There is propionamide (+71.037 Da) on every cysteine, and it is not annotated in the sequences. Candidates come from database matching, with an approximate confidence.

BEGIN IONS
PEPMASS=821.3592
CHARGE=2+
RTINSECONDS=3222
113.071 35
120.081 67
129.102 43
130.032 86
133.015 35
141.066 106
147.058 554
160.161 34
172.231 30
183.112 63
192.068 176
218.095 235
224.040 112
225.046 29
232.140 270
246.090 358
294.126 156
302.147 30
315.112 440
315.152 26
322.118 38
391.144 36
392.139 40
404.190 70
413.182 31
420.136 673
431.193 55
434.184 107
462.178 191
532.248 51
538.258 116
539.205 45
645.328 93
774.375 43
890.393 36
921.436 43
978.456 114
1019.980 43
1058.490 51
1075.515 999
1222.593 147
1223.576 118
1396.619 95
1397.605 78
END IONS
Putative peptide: CACFPGFELQGDGR [almost certain, 99%]
Elemental formula: C70H104N20O22S2
Theoretical neutral mass: 1640.7075 Da
Mass error: -2.3 ppm
Intensity explained: 66%
Cleavages seen: 10 of 13
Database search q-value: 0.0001
Protein's organism: Mus musculus
Labelled peaks: 120.081 is imm F, 147.058 is a1, 218.095 is a2, 232.140 is y2, 246.090 is b2, 302.147 is int FPG, 392.139 is a3, 404.190 is y4, 420.136 is b3, 431.193 is int PGFE, 532.248 is y5, 538.258 is y10^2, 645.328 is y6, 774.375 is y7, 921.436 is y8, 978.456 is y9, 1058.490 is y10-NH3, 1075.515 is y10, 1222.593 is y11, 1396.619 is y12

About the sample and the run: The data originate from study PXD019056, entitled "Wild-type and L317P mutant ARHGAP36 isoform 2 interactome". Organism of origin: Mus musculus. Sample conditions: strain: NIH-3T3; material: fibroblast cells; treatment: retroviral transduction of ARHGAP36-LAP; time: 24 hours after transduction; medium: DMEM with 10% calf serum; extract: LAP tandem affinity purification (anti-GFP and S-protein beads), on-bead digest. The peptides come from proteins digested with trypsin.